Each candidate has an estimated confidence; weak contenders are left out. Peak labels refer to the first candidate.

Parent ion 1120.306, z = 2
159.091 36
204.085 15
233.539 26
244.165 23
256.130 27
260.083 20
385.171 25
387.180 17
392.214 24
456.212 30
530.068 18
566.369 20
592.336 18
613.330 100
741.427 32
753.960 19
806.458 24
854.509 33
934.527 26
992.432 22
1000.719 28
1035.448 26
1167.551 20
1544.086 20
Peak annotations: no assignments
Peptide call: unknown

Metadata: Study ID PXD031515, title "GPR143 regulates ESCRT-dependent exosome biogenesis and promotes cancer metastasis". The sample analysed here came from Homo sapiens. The measurements were made on Q Exactive.